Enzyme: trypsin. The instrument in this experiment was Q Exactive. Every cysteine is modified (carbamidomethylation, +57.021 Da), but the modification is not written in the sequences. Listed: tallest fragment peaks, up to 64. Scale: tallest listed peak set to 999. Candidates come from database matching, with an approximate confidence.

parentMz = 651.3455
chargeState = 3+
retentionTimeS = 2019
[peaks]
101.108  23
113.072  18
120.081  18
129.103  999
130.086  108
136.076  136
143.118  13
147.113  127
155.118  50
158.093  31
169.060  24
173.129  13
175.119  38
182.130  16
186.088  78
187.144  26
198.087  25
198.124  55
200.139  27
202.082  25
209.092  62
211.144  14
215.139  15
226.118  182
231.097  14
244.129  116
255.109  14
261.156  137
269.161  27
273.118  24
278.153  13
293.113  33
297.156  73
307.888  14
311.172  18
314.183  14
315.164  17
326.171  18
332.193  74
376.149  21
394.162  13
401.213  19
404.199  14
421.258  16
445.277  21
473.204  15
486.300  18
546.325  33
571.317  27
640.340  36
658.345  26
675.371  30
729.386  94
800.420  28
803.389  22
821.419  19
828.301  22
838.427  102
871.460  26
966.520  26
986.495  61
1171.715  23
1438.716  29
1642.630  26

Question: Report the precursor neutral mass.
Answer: The expression (m/z − 1.00728) × 3 evaluates to 1951.015 Da.

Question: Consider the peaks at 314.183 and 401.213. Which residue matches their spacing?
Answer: Gap of 87.030 observed, consistent with residue mass 87.032 for serine (S).

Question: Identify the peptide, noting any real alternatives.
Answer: KANSLGSAAADKYETLANK
Conf.: 99%

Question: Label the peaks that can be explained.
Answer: 101.11 [a1] | 129.10 [y1-H2O] | 130.09 [y1-NH3] | 136.08 [imm(Y)] | 147.11 [y1] | 158.09 [int AN-CO] | 182.13 [b2-H2O] | 186.09 [int AN] | 187.14 [int TL-CO] | 200.14 [b2] | 202.08 [int NS] | 215.14 [int TL] | 231.10 [int ET] | 244.13 [y2-NH3] | 255.11 [int ANS-H2O] | 261.16 [y2] | 273.12 [int ANS] | 293.11 [int YE] | 297.16 [b3-NH3] | 314.18 [b3] | 315.16 [y3-NH3] | 332.19 [y3] | 376.15 [int YET-H2O] | 394.16 [int YET] | 401.21 [b4] | 445.28 [y4] | 546.33 [y5] | 571.32 [b6] | 640.34 [b7-H2O] | 658.35 [b7] | 675.37 [y6] | 729.39 [b8] | 800.42 [b9] | 821.42 [y7-NH3] | 838.43 [y7] | 871.46 [b10] | 966.52 [y8] | 986.50 [b11] | 1438.72 [y14]

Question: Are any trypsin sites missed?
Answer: The peptide has 2, after K1 and K12.